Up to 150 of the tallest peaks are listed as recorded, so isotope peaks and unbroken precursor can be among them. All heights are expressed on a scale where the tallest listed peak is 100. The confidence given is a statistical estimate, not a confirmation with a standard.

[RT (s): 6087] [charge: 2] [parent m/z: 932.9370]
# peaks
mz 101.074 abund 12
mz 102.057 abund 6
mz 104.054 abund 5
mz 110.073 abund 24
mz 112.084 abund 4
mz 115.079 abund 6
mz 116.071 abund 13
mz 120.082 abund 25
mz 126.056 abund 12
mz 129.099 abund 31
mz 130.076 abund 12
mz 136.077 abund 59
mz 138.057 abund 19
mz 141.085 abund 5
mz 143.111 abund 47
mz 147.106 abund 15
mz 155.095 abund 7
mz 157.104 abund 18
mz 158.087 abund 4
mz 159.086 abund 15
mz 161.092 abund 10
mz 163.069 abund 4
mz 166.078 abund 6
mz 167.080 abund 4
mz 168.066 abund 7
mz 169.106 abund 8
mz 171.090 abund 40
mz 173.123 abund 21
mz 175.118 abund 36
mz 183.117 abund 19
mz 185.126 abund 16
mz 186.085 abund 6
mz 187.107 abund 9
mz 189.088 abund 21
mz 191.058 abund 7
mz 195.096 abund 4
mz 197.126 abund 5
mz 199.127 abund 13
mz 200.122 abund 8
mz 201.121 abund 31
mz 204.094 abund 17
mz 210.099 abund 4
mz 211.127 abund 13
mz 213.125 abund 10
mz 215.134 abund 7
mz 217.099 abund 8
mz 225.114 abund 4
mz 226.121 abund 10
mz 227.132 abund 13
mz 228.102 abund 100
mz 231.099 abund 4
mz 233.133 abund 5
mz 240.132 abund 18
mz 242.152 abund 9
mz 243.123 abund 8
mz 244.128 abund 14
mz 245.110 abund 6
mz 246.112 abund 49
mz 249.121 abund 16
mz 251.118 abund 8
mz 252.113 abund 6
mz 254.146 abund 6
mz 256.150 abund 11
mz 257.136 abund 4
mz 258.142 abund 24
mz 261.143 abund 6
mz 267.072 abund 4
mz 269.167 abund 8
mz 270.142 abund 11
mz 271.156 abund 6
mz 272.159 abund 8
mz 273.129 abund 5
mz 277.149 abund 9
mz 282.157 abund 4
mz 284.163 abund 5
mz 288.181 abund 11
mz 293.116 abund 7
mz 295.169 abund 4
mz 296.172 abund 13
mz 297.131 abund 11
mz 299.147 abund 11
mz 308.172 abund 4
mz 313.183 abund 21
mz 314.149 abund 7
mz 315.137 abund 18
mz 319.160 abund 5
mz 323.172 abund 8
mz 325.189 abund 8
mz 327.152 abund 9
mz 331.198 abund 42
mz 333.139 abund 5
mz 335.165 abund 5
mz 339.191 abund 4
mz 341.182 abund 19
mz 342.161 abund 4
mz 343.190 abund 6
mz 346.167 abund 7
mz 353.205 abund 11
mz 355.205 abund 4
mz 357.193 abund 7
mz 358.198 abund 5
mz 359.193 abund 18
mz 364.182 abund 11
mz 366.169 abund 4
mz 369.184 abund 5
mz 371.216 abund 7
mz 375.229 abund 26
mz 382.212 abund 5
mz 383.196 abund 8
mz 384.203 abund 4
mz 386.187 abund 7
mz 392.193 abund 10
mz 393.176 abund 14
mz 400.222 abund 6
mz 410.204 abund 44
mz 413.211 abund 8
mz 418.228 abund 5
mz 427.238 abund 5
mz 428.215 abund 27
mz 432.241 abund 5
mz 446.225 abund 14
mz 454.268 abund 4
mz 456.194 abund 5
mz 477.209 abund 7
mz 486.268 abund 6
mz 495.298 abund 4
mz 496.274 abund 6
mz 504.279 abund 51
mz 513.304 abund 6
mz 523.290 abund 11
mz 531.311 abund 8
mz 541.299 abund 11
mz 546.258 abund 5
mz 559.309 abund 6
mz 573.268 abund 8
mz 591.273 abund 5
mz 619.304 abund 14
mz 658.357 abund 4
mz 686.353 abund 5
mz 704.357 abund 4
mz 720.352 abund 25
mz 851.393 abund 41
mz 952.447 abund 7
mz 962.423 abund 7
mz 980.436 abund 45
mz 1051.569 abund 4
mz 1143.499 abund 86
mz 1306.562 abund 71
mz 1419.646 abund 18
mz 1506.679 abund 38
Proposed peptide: STGISLYYEMTDESLR
ID confidence: confident
PTMs: none
Chemical formula: C80H125N19O30S
Precursor error: +1.8 ppm
Matched intensity: 38%
Backbone bonds with an ion: 12 of 15
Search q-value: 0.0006
Protein: Tr-type G domain-containing protein (KY290_033912, A0ABQ7U3L4)
Species: Solanum tuberosum
Precursor neutral mass: 1863.859 Da
Annotated peaks: M immonium at 104.054; Y immonium at 136.077; a2 at 161.092; y1 at 175.118; b2 at 189.088; internal-IS at 201.121; b3 at 246.112; internal-TGI at 272.159; internal-YE at 293.116; a4 at 331.198; b4-H2O at 341.182; b4 at 359.193; a5 at 418.228; b5-H2O at 428.215; b5 at 446.225; y4-H2O at 486.268; y4 at 504.279; a6 at 531.311; b6-H2O at 541.299; b6 at 559.309; y5 at 619.304; b7-H2O at 704.357; y6 at 720.352; y7 at 851.393; y8-H2O at 962.423; y8 at 980.436; y9 at 1143.499; y10 at 1306.562; y11 at 1419.646; y12 at 1506.679

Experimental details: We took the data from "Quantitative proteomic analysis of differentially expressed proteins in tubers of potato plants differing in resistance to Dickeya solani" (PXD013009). Organism of origin: Solanum tuberosum. The study compares tuber proteomes of potato cultivars and diploid Solanum hybrid clones that are highly resistant or susceptible to the soft-rot bacterium Dickeya solani. Tubers were wounded and inoculated with bacteria, mock-inoculated with water, or left intact, and sampled 8 hours later for label-free proteomics. Lyophilized tuber tissue solubilized in ammonium bicarbonate/SDS, acetone precipitated, Lys-C and trypsin digested; nanoACQUITY BEH C18 nano-LC (5-35% acetonitrile, 180 min) coupled to Q Exactive, data-dependent MS/MS. Recorded for this sample: material: tuber tissue. The peptides result from digestion with trypsin. Tandem mass spectra were obtained on Q Exactive.